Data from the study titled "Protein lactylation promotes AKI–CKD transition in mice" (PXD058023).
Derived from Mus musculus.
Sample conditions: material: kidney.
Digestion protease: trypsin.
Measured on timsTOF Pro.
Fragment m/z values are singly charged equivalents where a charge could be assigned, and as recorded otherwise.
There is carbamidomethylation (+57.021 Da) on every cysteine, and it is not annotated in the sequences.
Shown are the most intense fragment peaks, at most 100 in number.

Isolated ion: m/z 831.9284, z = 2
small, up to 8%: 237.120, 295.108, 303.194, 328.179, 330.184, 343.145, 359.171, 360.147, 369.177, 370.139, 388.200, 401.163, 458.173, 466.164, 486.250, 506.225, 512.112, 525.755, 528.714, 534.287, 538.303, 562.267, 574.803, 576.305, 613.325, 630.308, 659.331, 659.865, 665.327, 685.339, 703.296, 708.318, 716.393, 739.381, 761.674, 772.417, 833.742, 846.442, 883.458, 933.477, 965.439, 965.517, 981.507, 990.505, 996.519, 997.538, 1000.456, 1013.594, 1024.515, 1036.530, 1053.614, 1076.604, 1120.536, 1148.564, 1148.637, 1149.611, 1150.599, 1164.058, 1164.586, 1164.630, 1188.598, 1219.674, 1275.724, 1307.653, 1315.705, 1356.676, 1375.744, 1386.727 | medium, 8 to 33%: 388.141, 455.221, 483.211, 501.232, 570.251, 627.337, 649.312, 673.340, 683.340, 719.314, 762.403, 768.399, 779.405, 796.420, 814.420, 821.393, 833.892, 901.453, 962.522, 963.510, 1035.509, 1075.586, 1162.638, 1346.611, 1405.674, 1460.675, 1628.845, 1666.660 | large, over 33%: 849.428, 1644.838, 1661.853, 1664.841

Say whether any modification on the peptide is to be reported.
Modifications to report: none.

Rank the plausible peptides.
GDNTISLISIDSGSGVK
ID confidence: high

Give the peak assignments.
370.139 [b4-H2O] | 388.141 [b4] | 483.211 [b5-H2O] | 501.232 [b5] | 534.287 [y6] | 538.303 [y11++] | 570.251 [b6-H2O] | 649.312 [y7] | 683.340 [b7-H2O] | 762.403 [y8] | 796.420 [b8-H2O] | 814.420 [b8] | 849.428 [y9] | 883.458 [b9-H2O] | 901.453 [b9] | 962.522 [y10] | 996.519 [b10-H2O] | 997.538 [b10-NH3] | 1075.586 [y11] | 1162.638 [y12] | 1275.724 [y13]

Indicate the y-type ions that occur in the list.
y6, y7, y8, y9, y10, y11, y12 and y13.

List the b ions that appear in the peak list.
b4, b5, b8 and b9.

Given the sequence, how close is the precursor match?
Against the calculated m/z of 831.9309, the error is -3.0 ppm.

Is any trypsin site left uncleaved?
Count: 0.